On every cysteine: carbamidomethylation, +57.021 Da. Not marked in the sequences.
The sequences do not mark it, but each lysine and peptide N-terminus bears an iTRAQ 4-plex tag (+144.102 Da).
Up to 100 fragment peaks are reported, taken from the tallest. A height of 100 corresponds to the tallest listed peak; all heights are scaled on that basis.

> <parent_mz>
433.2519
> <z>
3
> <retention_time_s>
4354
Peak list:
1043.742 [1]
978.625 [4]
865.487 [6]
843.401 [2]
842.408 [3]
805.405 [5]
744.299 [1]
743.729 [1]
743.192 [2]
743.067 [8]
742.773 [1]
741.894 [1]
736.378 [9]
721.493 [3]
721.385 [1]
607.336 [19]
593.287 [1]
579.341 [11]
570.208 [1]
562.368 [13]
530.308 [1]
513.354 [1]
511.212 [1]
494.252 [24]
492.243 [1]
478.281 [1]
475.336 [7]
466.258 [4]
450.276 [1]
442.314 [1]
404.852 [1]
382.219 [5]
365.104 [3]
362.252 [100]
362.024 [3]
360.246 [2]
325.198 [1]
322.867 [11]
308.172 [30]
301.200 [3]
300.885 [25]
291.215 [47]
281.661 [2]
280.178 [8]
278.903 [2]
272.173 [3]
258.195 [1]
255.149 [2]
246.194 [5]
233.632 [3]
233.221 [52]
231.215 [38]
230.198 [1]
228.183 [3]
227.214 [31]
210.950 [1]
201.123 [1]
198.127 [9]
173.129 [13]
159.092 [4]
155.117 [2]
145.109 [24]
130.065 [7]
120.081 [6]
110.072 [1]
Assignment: YWLESIAK
Confidence in the match: 0.99
PTMs: only the fixed ones; Calculated monoisotopic mass: 1296.7322 Da; Mass error: +1.3 ppm; Share of listed intensity explained: 54%; Protein: Glutamine--fructose-6-phosphate aminotransferase [isomerizing] (glmS, Q5F584); Position in protein: 315-322; Species: Neisseria gonorrhoeae; Observed mass: 1296.734 Da
Explained peaks: y2 (362.25), y1 (291.22), b1 (308.17), b2 (494.25), cleaved tag (145.11), b3 (607.34), y4 (562.37), int. SI-CO (173.13), a3 (579.34), b4 (736.38), a1 (280.18), y3 (475.34), b5-H2O (805.41), imm W (159.09), a2 (466.26), int. SI (201.12)

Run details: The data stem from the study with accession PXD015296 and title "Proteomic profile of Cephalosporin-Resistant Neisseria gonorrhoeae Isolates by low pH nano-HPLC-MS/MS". Source organism: Neisseria gonorrhoeae. The study compares the whole-cell proteomes of three extended-spectrum cephalosporin-resistant Neisseria gonorrhoeae clinical isolates with the susceptible reference strain ATCC 49226 to explore resistance mechanisms. All four strains were labelled with iTRAQ 4plex, mixed, and fractionated by high-pH reversed-phase chromatography before low-pH nano-LC-MS/MS. Digestion: trypsin. The peptides were measured on Q Exactive.